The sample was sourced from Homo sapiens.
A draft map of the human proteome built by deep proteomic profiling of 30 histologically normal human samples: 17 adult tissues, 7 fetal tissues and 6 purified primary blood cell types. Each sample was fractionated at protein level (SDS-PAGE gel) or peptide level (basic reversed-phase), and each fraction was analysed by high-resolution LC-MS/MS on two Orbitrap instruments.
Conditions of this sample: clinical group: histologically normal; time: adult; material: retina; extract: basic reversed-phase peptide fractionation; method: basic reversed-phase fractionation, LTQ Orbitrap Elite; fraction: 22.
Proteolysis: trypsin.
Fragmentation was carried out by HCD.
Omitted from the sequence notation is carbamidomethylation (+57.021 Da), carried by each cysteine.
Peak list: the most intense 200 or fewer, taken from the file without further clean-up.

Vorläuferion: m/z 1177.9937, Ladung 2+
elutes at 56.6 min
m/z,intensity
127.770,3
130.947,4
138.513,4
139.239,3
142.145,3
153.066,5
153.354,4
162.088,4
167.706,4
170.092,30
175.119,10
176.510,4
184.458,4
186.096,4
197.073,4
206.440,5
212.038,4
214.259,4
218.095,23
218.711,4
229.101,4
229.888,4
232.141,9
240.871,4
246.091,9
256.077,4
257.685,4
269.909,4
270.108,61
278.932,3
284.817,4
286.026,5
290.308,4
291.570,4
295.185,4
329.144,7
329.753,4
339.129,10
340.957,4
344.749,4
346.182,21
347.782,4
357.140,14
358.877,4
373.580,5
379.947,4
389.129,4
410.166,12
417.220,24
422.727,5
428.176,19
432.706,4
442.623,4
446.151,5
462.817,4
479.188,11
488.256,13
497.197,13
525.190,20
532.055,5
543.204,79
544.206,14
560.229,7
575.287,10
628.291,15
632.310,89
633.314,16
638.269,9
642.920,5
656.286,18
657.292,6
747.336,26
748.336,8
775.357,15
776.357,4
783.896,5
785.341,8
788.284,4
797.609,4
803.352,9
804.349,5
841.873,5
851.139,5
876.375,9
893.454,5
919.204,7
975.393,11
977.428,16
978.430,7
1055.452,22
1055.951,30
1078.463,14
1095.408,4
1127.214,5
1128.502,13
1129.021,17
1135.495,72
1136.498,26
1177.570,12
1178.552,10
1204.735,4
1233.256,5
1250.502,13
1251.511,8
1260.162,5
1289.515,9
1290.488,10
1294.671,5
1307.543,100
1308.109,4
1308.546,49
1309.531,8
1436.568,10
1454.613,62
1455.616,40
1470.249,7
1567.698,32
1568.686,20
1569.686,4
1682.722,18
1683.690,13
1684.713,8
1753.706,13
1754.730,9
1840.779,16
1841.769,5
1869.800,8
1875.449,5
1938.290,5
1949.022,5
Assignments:
175.119  y1
232.141  y2
346.182  y3
417.220  y4
488.256  y5
575.287  y6
632.310  y7
747.336  y8
876.375  y9
977.428  y10
1078.463  y11
1135.495  y12
1307.543  y14
1454.613  y15
1567.698  y16
1682.722  y17
841.873  y17²⁺
1840.779  y19
1055.452  y22²⁺
246.091  b2
788.284  b8
218.095  a2
229.101  int. MP
270.108  int. PGD
357.140  int. PGDS
389.129  int. DSAD
428.176  int. PGDSA
543.204  int. PGDSAD
544.206  int. PGDSAD M+1
633.314  y7 M+1
748.336  y8 M+1
978.430  y10 M+1
1055.951  y22²⁺ M+1
1136.498  y12 M+1
1308.546  y14 M+1
1455.616  y15 M+1
1841.769  y19 M+1
Shortlist:
1) NMPGDSADLFGDGTTEDGSAANGR | 99%
Modified residues: none
Theoretical neutral mass: 2353.9717 Da
Precursor mass error: +0.5 ppm
Share of listed intensity explained: 61%
Cleavages seen: 18 of 23
Source protein: Caytaxin (ATCAY, Q86WG3)
Location: 129-152
Measured neutral mass: 2353.973 Da